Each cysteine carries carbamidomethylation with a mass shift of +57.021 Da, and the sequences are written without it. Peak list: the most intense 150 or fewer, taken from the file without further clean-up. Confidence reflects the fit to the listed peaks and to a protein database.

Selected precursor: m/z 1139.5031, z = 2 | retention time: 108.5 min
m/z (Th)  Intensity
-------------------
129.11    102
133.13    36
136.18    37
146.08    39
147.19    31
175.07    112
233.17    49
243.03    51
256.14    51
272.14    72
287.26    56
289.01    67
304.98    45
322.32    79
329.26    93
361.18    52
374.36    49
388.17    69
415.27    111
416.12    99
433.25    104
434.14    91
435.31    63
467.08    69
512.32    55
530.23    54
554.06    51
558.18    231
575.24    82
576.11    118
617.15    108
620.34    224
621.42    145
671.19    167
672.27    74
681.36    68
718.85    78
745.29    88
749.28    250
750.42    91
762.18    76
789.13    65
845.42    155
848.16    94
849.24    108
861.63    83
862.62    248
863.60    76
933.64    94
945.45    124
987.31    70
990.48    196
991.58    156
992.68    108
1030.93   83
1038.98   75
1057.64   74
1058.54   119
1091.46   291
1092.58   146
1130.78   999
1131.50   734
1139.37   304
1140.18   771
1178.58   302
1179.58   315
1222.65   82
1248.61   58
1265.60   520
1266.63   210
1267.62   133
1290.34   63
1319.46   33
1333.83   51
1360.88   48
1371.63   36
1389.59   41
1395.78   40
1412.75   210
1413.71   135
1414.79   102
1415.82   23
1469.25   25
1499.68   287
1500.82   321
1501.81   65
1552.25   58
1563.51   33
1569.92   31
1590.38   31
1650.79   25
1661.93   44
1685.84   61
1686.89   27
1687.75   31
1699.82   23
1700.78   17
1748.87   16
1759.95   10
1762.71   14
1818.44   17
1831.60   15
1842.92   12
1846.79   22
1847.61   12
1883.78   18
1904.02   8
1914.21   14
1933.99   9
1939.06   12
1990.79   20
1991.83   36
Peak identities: 175.07 = y(1) +R, 322.32 = y(2) +F, 620.34 = y(5) +GQL, 749.28 = y(6) +E, 862.62 = y(7) +L, 933.64 = y(8) +A, 990.48 = y(9) +G, 1091.46 = y(10) +T, 1178.58 = y(11) +S, 1265.60 = y(12) +S, 1412.75 = y(13) +F, 1499.68 = y(14) +S, 1685.84 = y(15) +W, 289.01 = b(2) +QC, 433.25 = b(4) +GS, 845.42 = y(7)-NH3, 1248.61 = y(12)-NH3, 1395.78 = y(13)-NH3, 272.14 = b(2)-NH3, 575.24 = b(5)-H2O, 576.11 = b(5)-NH3, 762.18 = b(6)-NH3, 848.16 = b(7)-H2O, 849.24 = b(7)-NH3, 1130.78 = prec-H2O(2+), 750.42 = y(6) 13C, 863.60 = y(7) 13C, 991.58 = y(9) 13C, 1092.58 = y(10) 13C, 1266.63 = y(12) 13C, 1413.71 = y(13) 13C, 1500.82 = y(14) 13C, 1686.89 = y(15) 13C
Putative peptide: QCGSCWSFSSTGALEGQLFR (prob. 99%)
Modifications: only the fixed ones | Precursor mass error: -1.2 ppm | Bond coverage: 15 of 19 | Neutral mass: 2276.992 Da | Order not shown by the fragments: Q1-C2, G3-S4, G16-L18

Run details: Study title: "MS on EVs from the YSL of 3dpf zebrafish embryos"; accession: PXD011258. Species of origin: Danio rerio. Experimental condition: material: extracellular vesicles. Protein cleavage by trypsin. For these measurements the instrument was LTQ Orbitrap and fragmentation was done by HCD. Fragments were measured at unit resolution, so match them within 0.5 m/z.